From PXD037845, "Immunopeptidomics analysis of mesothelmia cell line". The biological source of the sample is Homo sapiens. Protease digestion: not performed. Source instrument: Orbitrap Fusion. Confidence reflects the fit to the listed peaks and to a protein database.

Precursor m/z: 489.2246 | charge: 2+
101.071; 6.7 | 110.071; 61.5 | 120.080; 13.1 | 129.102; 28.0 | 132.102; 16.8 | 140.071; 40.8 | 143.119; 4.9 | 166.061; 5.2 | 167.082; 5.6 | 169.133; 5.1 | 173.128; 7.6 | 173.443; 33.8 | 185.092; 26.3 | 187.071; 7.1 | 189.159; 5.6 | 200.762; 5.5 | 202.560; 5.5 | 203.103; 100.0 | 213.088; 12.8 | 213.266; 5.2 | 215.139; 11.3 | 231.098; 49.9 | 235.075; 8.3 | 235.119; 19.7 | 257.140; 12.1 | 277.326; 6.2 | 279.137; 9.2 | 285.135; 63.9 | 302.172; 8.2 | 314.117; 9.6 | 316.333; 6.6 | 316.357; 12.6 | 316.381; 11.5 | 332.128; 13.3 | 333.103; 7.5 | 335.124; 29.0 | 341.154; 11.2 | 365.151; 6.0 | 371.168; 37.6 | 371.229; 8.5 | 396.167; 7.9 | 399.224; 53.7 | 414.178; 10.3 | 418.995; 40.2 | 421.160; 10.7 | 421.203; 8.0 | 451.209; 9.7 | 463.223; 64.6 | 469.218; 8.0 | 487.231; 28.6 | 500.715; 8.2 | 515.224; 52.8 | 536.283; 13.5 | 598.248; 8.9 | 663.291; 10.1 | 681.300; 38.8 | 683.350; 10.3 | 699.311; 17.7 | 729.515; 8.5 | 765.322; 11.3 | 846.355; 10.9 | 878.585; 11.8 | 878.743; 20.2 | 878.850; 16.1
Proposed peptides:
- TEFHPSM[+15.9949]I, probability 99%
Molecular formula: C43H64N10O14S | Mass error: +2.3 ppm | Share of listed intensity explained: 51% | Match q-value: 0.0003 | Source protein: Krueppel-like factor 9 (KLF9, Q13886) | Taxon: Homo sapiens | Order taken from the database: T1-E2, F3-H4, P5-S6
Peak annotations: 110.07 H immonium | 120.08 F immonium | 132.10 y1 | 203.10 a2 | 213.09 b2-H2O | 215.14 y2-CH4SO | 231.10 b2 | 279.14 y2 | 302.17 y3-CH4SO | 314.12 internal PSM[+15.9949]-H2O | 332.13 internal PSM[+15.9949] | 341.15 b6-H2O++ | 396.17 internal EFH-H2O | 399.22 y4-CH4SO | 414.18 internal EFH | 463.22 y4 | 469.22 internal FHPS | 487.23 a4 | 515.22 b4 | 536.28 y5-CH4SO | 681.30 b6-H2O | 683.35 y6-CH4SO | 699.31 b6